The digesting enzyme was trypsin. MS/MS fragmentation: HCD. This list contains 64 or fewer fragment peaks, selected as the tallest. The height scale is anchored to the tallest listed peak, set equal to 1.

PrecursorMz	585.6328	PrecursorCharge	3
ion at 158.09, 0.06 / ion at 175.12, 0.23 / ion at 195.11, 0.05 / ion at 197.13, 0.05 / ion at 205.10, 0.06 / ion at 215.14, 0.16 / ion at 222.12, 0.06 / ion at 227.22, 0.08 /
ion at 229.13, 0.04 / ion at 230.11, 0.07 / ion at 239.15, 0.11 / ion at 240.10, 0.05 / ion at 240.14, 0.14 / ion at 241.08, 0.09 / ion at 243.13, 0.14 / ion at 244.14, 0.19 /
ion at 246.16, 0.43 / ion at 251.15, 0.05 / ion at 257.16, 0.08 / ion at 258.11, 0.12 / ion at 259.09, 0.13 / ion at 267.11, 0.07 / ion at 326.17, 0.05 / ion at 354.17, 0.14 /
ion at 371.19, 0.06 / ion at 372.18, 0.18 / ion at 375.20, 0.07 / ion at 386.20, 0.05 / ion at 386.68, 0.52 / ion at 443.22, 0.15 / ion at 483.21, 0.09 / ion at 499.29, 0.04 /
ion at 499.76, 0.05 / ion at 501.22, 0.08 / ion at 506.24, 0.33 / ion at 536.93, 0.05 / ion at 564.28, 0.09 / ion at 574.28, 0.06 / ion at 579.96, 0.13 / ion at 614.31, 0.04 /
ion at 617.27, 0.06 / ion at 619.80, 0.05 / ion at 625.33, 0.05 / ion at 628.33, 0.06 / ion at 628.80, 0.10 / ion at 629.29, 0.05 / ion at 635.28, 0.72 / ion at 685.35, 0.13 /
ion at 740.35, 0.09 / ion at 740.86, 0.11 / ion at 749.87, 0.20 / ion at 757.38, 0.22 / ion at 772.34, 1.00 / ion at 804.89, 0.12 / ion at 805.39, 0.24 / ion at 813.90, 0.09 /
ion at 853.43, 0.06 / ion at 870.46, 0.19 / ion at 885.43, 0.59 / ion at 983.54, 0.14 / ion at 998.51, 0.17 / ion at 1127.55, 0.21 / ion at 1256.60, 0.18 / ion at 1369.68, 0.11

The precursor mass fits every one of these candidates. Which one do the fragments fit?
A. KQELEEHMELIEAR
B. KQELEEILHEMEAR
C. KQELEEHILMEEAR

B, KQELEEILHEMEAR. b and y ions matched to peaks: 18 for A, 27 for B and 19 for C.

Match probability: 99%
Fragment assignments:
772.34	y6
635.28	y5
885.43	y7
386.68	y6²⁺
246.16	y2
506.24	y4
805.39	y13-NH3²⁺
175.12	y1
757.38	b6
1127.55	y9
749.87	y12²⁺
870.46	b7
1256.60	y10
372.18	int. ELE
998.51	y8
215.14	int. EL-CO
443.22	y7²⁺
983.54	b8
240.14	b2-NH3
243.13	int. EL
354.17	int. ELE-H2O
579.96	precursor-NH3³⁺
259.09	int. EE
685.35	y11²⁺
258.11	int. QE
804.89	y13-H2O²⁺
740.86	y12-H2O²⁺
1369.68	y11
239.15	b2-H2O
628.80	y10²⁺
564.28	y9²⁺
740.35	b6-NH3
813.90	y13²⁺
241.08	int. EE-H2O
501.22	int. ELEE
257.16	b2
267.11	int. HE
375.20	y3
230.11	int. QE-CO
628.33	b5
617.27	y5-H2O
371.19	int. QEL
158.09	y1-NH3
853.43	b7-NH3
619.80	y10-H2O²⁺
499.76	y8²⁺
251.15	int. LH
625.33	b10²⁺
240.10	int. QE-H2O
386.20	b3
229.13	y2-NH3
499.29	b4